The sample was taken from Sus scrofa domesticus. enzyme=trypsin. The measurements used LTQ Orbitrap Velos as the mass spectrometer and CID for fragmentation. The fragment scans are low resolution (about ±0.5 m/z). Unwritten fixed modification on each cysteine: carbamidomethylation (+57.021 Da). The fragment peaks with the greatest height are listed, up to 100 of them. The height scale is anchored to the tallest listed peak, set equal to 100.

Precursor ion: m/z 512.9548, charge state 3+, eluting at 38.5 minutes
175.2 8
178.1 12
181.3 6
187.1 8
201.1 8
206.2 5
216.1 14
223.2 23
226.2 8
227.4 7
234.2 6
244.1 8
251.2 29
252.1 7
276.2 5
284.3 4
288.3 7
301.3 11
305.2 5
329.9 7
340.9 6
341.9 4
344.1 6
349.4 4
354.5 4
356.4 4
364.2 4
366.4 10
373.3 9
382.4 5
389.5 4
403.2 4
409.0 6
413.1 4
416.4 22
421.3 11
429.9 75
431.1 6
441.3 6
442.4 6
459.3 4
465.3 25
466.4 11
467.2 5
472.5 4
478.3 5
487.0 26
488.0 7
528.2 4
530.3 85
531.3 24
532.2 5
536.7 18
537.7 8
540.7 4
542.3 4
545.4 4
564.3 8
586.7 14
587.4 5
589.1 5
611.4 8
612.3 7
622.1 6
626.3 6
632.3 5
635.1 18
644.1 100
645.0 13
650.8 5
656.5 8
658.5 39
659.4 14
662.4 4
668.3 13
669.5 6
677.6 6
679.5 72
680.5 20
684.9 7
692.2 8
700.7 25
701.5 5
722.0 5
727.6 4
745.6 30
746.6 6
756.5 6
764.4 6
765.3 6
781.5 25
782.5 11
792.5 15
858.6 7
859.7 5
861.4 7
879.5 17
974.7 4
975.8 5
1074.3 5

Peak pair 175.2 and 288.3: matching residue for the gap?
The step is 113.1; leucine or isoleucine (L/I) has residue mass 113.1 and matches it.

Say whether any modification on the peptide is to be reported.
No.

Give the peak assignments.
175.2 is y1+, 223.2 is a2+, 251.2 is b2+, 288.3 is y2+, 366.4 is b3+, 373.3 is y6++, 416.4 is y3+, 429.9 is y7++, 465.3 is b4+, 466.4 is b4+ 13C, 530.3 is y4+, 531.3 is y4+ 13C, 536.7 is y9++, 564.3 is b5+, 586.7 is y10++, 635.1 is y11-H2O++, 644.1 is y11++, 658.5 is y5+, 659.4 is y5+ 13C, 679.5 is b6+, 680.5 is b6+ 13C, 700.7 is y12++, 745.6 is y6+, 746.6 is y6+ 13C, 792.5 is b7+, 858.6 is y7+, 859.7 is y7+ 13C, 879.5 is b8+

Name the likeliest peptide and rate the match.
HLDVVDLSKNQIR, probability 99%

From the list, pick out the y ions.
y1, y2, y3, y4, y5, y6, y7, y9, y10, y11 and y12.

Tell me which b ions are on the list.
b2, b3, b4, b5, b6, b7 and b8.

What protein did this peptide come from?
Leucine-rich repeat-containing protein 57 (A0A8D1WUH8), residues 132 to 144; number of other genes with the same peptide: 1.